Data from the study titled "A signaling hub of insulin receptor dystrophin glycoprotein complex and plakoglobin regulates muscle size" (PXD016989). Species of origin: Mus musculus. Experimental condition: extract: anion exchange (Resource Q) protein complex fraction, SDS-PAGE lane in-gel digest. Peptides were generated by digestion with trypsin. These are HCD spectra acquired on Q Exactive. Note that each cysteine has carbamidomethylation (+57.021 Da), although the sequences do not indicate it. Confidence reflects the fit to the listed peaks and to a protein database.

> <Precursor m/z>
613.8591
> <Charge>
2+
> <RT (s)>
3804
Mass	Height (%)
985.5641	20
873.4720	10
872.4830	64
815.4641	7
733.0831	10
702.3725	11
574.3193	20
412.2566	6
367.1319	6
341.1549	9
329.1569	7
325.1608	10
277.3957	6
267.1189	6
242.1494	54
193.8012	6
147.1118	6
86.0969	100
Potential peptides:
1. GAILGIQGEIQK (99%)
Molecular formula: C54H95N15O17
Precursor error: +0.5 ppm
Backbone bonds with an ion: 6 of 11
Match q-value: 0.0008
Organism: Mus musculus
Ions assigned:
| m/z | ion |
|---|---|
| 86.0969 | imm L/I |
| 147.1118 | y1 |
| 242.1494 | b3 |
| 412.2566 | b5 |
| 574.3193 | y5 |
| 702.3725 | y6 |
| 815.4641 | y7 |
| 872.4830 | y8 |
| 985.5641 | y9 |